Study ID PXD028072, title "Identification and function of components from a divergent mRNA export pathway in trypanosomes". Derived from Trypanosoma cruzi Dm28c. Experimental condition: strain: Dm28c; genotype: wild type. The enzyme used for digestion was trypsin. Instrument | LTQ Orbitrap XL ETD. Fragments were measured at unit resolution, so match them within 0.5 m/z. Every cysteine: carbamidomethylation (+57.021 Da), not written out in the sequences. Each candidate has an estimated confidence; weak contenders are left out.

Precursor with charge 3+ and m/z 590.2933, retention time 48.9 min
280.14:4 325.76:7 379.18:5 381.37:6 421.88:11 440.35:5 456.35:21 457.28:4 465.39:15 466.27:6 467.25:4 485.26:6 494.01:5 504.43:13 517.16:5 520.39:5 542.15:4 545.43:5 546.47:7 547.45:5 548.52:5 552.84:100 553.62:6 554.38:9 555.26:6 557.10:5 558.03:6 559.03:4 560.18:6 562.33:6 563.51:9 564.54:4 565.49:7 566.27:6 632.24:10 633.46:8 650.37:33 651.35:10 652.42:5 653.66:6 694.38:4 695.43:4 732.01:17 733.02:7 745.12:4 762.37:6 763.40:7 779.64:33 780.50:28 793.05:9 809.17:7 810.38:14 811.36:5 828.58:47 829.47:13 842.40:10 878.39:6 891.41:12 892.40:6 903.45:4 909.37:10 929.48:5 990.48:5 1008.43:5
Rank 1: IPYECVEVEPMFKK
Probability correct: 99%
Molecular formula: C81H125N17O23S2
Mass error: +0.3 ppm
Bond coverage: 5 of 13
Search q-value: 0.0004
Protein match: Glutaredoxin domain-containing protein (TCDM_06702, V5DC17)
Residues: 120-133
Protein's organism: Trypanosoma cruzi
Neutral mass: 1767.858 Da
Labelled peaks: 485.26 = b4-H2O, 504.43 = y8++, 552.84 = y13+++, 632.24 = y5-H2O, 650.37 = y5, 651.35 = y5 M+1, 779.64 = y6 or y12++, 828.58 = y13++, 878.39 = y7, 891.41 = b7, 892.40 = b7 M+1, 990.48 = b8